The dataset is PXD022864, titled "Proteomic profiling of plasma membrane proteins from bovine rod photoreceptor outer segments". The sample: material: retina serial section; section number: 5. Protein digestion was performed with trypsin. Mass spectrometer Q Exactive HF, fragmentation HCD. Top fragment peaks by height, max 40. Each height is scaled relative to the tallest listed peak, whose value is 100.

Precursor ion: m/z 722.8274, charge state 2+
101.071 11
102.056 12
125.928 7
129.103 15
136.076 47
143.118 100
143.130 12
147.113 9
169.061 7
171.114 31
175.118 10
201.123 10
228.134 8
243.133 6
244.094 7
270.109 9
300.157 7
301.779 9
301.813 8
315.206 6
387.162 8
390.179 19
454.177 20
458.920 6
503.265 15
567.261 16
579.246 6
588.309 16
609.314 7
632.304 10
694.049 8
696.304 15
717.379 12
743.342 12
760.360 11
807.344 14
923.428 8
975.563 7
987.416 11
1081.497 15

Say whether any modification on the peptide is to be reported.
Yes, list carbamidomethylation on C10 and oxidation on M11.

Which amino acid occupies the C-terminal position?
K, that is, lysine.

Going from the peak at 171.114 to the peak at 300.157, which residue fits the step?
The distance between the peaks is 129.043, which fits the residue mass of glutamate (E), 129.043.

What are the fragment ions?
147.11 y1, 454.18 y3, 567.26 y4, 696.30 y5, 987.42 y7, 171.11 b2, 300.16 b3, 129.10 y1-H2O, 390.18 y3-CH4SO, 503.27 y4-CH4SO, 632.30 y5-CH4SO, 760.36 y6-CH4SO, 923.43 y7-CH4SO, 1081.50 y9-CH4SO, 143.12 a2, 243.13 internal-IE, 101.07 imm. Q, 102.06 imm. E, 136.08 imm. Y

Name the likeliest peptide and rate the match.
- GIEGTYQELC[+57.0215]M[+15.9949]K | secure